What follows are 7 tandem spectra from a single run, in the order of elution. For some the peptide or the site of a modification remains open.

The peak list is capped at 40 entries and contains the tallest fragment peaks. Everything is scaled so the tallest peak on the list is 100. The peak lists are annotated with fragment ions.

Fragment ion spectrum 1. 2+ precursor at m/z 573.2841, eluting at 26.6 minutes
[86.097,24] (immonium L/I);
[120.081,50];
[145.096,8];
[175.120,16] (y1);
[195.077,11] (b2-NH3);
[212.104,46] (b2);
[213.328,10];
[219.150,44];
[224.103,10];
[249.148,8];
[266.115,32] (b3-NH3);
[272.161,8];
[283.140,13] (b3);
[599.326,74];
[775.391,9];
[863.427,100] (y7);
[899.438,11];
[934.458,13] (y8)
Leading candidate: NPAPYIGEER (prob. 90%)
Error: +2.1 ppm
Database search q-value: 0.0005
Residues the ladder does not order: N1-P2, P4-E9

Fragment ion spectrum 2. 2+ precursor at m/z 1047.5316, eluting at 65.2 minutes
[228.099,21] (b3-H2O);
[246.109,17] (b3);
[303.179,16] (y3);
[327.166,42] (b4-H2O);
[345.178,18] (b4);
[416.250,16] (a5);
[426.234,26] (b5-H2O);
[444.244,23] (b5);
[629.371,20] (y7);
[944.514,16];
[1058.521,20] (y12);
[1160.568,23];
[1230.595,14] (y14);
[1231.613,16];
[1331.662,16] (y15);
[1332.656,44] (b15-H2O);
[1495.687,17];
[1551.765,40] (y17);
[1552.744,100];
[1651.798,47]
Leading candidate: TGSVVVGYTATDAGADAAALGAR (prob. 90%)
Error: +4.6 ppm
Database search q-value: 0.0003
Residues the ladder does not order: T1-S3, G7-Y8, A10-T11, D12-D16, A17-L20, G21-R23

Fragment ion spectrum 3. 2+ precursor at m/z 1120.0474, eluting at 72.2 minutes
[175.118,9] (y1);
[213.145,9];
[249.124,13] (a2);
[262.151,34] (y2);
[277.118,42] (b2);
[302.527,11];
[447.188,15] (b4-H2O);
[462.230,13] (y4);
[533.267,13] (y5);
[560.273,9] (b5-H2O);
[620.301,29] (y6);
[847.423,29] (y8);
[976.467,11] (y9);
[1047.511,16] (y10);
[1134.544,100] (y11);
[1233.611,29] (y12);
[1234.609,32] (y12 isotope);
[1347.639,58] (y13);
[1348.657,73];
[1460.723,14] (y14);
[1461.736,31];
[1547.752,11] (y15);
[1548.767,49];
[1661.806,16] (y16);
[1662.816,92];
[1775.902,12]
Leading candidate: FESTINSLNVSAENLSAAESR (prob. 99%)
Error: +1.7 ppm
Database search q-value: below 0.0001
Residues the ladder does not order: F1-E2, S3-I5, N14-L15, A18-E19

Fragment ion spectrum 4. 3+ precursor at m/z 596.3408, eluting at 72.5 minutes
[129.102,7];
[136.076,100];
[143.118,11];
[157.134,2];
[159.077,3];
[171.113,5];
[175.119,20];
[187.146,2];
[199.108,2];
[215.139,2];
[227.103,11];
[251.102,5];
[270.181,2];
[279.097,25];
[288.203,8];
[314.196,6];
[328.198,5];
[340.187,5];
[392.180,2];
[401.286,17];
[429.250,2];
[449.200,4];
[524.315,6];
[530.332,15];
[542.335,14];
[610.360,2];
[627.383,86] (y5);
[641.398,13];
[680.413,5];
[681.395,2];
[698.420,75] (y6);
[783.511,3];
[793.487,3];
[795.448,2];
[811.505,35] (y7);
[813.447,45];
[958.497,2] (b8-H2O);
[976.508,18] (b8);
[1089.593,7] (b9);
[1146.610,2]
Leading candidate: APM[Oxidation]AFWKKIAWPVLI (prob. 55%)

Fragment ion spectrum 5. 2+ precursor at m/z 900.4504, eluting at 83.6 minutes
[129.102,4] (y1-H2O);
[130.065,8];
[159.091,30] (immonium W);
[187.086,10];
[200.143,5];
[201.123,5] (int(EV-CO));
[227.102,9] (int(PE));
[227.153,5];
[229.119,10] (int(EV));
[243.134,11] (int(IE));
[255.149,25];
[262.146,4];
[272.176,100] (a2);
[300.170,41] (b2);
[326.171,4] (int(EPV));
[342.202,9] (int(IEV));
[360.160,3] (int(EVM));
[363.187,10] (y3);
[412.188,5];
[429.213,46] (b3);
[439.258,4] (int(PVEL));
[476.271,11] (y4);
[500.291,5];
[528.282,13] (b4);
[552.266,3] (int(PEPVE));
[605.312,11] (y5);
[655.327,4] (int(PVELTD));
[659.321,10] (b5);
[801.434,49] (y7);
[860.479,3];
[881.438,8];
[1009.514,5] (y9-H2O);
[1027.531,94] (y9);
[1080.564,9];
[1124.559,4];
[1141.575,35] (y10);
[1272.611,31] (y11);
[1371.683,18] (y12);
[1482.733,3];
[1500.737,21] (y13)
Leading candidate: WIEVMNPEPVELTDK (prob. 99%)
Error: +2.8 ppm
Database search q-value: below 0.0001
Residues the ladder does not order: W1-I2, P7-E8, P9-V10, T13-K15

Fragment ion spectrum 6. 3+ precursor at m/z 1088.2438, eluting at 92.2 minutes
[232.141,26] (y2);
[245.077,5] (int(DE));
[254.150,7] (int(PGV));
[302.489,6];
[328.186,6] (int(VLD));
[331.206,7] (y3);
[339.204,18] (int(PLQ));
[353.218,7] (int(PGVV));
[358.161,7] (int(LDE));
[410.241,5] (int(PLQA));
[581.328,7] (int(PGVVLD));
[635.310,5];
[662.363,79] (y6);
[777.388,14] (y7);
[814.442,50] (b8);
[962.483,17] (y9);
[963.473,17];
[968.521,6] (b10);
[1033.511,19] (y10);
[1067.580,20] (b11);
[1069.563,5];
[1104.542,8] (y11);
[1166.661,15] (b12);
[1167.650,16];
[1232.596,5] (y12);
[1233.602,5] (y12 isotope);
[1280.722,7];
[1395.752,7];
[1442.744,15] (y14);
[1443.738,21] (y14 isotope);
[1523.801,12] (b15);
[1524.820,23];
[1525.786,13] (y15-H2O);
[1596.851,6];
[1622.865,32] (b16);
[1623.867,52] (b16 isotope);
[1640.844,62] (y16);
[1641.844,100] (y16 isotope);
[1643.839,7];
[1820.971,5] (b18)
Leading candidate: AREVLSSAPGVVLDEVPTPLQAAGQDPSFVGR (prob. 90%)
Error: +3.1 ppm
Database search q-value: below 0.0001
Residues the ladder does not order: A1-A8, P9-G10, L13-E15, P17-T18, P19-L20, G24-Q25, P27-F29, G31-R32

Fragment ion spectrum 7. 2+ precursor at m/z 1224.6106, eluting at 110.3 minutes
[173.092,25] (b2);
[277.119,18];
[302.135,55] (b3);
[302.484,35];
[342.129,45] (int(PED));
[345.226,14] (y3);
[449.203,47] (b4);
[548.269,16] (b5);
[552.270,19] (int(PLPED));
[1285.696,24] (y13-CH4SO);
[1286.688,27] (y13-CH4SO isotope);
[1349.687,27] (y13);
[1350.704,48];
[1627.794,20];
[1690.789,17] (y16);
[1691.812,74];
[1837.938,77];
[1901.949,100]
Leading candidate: TAEFVPLPEDPAGFVSGM[Oxidation]IEGLR (prob. 90%)
Error: +1.0 ppm
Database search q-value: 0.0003
Residues the ladder does not order: T1-A2, P6-L7, P8-D10, P11-E20, G21-R23

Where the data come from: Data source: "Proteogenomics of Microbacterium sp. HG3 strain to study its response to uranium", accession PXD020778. Sample organism: Microbacterium sp. The sample: strain: HG3. Proteins were cut into peptides with trypsin. Spectra from Q Exactive HF.